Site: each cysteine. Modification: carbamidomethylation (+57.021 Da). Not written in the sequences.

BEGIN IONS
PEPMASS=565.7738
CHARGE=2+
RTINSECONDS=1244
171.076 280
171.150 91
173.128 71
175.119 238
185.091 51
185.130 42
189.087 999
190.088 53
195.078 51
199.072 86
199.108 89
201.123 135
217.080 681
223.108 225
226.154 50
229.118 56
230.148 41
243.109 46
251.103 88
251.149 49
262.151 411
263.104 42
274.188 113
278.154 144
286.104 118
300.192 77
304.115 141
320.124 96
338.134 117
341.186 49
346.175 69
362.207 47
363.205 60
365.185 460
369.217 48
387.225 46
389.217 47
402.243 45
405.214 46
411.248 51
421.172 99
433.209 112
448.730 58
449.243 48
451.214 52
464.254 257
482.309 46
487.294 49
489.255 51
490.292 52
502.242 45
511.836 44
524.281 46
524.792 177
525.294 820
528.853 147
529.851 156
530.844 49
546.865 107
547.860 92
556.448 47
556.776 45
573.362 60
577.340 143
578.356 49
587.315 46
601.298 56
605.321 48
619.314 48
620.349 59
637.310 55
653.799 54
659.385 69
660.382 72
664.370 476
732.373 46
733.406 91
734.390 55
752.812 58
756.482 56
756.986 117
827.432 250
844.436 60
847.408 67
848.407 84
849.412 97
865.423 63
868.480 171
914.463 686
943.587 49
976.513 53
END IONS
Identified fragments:
- a2, 189.09
- a2 M+1, 190.09
- b2-H2O, 199.07
- b2, 217.08
- y2, 278.15
- b3-H2O, 286.10
- SLV internal, 300.19
- b3, 304.12
- SYS-H2O internal, 320.12
- SYS internal, 338.13
- y3, 365.19
- SLVS internal, 387.23
- y7-H2O(2+), 405.21
- y8-H2O(2+), 448.73
- y4, 464.25
- y5, 577.34
- y6, 664.37
- y7, 827.43
- y8, 914.46
Sequence: SESYSLVSMK [99%]
Theoretical neutral mass: 1129.5325 Da; Bonds covered: 7 of 9; Protein: A-kinase anchor protein 3 isoform X1 (AKAP3, A0A8U0NL32); Protein positions: 411-420; Order not fixed by the main ion series: S1-E2, M9-K10

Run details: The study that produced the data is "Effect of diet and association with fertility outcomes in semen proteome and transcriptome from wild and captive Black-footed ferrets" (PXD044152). The sample was sourced from Mustela nigripes. Semen from wild and captive black-footed ferrets kept on different diets (wild prairie dog diet, control horsemeat diet, vitamin E supplemented diet, carcass diet) was profiled by proteomics and transcriptomics to explore links between diet, captivity and fertility. For proteomics, semen from animals of the same diet group was pooled because protein amounts were small. Sample details: material: semen (pooled by diet group); method: C18 nanoLC 60 min, Orbitrap Exploris 480, data-dependent acquisition. The proteins had been digested by trypsin.